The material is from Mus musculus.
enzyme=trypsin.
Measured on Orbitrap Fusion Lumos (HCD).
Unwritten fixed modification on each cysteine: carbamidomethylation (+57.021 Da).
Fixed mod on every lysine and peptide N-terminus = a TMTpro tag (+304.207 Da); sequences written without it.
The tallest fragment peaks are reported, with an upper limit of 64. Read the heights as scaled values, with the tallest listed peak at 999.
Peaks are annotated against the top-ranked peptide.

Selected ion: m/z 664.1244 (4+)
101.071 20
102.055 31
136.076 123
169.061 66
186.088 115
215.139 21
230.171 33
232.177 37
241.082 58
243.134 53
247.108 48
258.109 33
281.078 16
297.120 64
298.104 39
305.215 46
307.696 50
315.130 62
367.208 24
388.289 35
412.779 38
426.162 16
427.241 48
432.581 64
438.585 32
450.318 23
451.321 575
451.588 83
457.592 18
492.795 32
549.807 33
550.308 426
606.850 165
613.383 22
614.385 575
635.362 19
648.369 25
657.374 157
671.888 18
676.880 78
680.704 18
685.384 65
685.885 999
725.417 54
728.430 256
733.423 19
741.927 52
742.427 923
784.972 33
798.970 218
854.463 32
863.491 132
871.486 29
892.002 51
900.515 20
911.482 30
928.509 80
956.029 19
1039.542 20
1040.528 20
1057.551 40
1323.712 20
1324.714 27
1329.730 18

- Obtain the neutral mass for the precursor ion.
  It comes to 2652.468 Da, via (m/z − 1.00728) × 4.

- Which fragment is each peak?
  451.32 [y1 +K] | 614.39 [y2 +Y] | 307.70 [y2²⁺] | 871.49 [y4 +QE] | 928.51 [y5 +G] | 1057.55 [y6 +E] | 412.78 [b2²⁺ +SK] | 492.80 [b3²⁺ +C] | 550.31 [b4²⁺ +D] | 606.85 [b5²⁺ +I] | 657.37 [b6²⁺ +T] | 685.89 [b7²⁺ +G] | 742.43 [b8²⁺ +L] | 798.97 [b9²⁺ +I] | 863.49 [b10²⁺ +E] | 892.00 [b11²⁺ +G] | 956.03 [b12²⁺ +Q] | 725.42 [y3-H2O] | 854.46 [y4-NH3] | 427.24 [y4-H2O²⁺] | 911.48 [y5-NH3] | 1039.54 [y6-H2O] | 1040.53 [y6-NH3] | 1323.71 [y9-NH3] | 648.37 [b6-H2O²⁺] | 676.88 [b7-H2O²⁺] | 733.42 [b8-H2O²⁺] | 186.09 [internal GQ] | 215.14 [internal IT] | 243.13 [internal IE] | 258.11 [internal QE] | 297.12 [internal EGQ-H2O] | 315.13 [internal EGQ] | 101.07 [imm(Q)] | 102.06 [imm(E)] | 136.08 [imm(Y)] | 305.22 [cleaved tag] | 1324.71 [y9-NH3 M+1]

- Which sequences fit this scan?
  SKCDITGLIEGQEYK
Probability: 0.99

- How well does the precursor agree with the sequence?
  The m/z should be 664.1226 in theory, so the error is +2.7 ppm.

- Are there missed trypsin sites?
  1, located after K2.

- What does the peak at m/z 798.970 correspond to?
  m/z 798.970 is b9²⁺: the first 9 residues (SKCDITGLI), charge 2+.

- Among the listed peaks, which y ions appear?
  y1, y2, y4, y5 and y6.